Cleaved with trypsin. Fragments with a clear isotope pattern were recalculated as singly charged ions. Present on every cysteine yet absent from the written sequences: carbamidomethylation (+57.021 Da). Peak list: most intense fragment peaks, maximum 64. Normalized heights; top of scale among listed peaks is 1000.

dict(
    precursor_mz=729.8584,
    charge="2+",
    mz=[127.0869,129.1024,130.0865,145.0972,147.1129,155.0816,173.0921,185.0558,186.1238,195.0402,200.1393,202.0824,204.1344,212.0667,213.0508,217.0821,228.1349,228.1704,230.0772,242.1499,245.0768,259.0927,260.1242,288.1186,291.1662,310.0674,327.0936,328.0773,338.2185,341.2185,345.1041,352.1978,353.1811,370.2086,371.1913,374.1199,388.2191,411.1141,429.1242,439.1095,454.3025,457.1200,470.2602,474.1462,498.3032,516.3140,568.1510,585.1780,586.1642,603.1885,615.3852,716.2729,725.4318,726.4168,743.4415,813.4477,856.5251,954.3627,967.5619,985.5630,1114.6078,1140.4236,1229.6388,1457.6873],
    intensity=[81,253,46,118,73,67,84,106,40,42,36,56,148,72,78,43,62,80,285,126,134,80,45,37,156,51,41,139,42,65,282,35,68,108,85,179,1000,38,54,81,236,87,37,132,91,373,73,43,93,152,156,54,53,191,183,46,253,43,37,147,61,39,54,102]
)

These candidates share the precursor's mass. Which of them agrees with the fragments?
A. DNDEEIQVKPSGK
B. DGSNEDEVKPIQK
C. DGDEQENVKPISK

A - DNDEEIQVKPSGK. Match counts for b and y ions: 16 for A, 1 for B and 1 for C.

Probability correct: 0.99
Ion assignments: 388.22 y4; 516.31 y5; 230.08 b2; 345.10 b3; 856.53 y8; 129.10 y1-18; 726.42 y7-17; 743.44 y7; 374.12 DEE internal; 291.17 y3; 615.39 y6; 603.19 b5; 204.13 y2; 985.56 y9; 328.08 b3-17; 245.08 DE internal; 474.15 b4; 242.15 IQ internal; 370.21 y4-18; 586.16 b5-17; 498.30 y5-18; 457.12 b4-17; 371.19 y4-17; 259.09 EE internal; 228.17 VK internal; 213.05 b2-17; 147.11 y1; 212.07 b2-18; 341.22 IQV internal; 228.13 QV internal; 1114.61 y10; 202.08 a2; 1229.64 y11; 716.27 b6; 725.43 y7-18; 130.09 y1-17; 217.08 DE-28 internal; 585.18 b5-18; 327.09 b3-18; 186.12 y2-18; 470.26 EIQV internal; 967.56 y9-18; 200.14 QV-28 internal